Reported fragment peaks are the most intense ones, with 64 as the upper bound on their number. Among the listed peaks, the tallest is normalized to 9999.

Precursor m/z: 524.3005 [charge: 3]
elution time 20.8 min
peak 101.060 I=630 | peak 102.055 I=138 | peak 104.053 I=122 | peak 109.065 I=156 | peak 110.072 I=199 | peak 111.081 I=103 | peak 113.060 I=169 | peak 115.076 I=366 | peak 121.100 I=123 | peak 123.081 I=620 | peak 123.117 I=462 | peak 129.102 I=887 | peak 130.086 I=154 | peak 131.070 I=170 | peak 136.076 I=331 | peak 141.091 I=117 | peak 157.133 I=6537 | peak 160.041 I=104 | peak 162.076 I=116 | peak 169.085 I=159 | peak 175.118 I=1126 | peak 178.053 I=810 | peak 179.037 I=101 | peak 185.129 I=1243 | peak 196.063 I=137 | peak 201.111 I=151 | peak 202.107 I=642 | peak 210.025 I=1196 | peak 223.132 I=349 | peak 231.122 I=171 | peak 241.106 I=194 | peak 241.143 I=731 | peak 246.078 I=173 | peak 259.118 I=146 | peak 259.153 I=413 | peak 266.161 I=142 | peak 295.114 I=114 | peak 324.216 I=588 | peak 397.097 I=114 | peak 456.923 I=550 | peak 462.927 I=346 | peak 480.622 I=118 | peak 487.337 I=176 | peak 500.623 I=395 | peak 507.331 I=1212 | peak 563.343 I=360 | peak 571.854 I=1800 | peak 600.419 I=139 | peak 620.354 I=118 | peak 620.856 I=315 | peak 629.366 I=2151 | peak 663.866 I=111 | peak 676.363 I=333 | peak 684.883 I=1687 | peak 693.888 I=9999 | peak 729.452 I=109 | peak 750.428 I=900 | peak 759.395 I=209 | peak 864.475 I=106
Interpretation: AIEDEKRELAKLR 99%
Modifications: none | Formula: C67H119N21O22 | Theoretical neutral mass: 1569.8839 Da | Precursor error: -2.7 ppm | Matched intensity: 70% | Neutral mass: 1569.880 Da
Peak annotations:
175.118,y1
487.337,y4
600.419,y5
729.452,y6
507.331,y8²⁺
571.854,y9²⁺
629.366,y10²⁺
693.888,y11²⁺
462.927,y11³⁺
750.428,y12²⁺
500.623,y12³⁺
185.129,b2
563.343,y9-NH3²⁺
620.354,y10-H2O²⁺
620.856,y10-NH3²⁺
684.883,y11-H2O²⁺
157.133,a2
102.055,E immonium

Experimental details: The sample material stems from Homo sapiens. Conditions of this sample: material: ejaculated spermatozoa. Proteolysis: trypsin. Fragment ions were generated by HCD.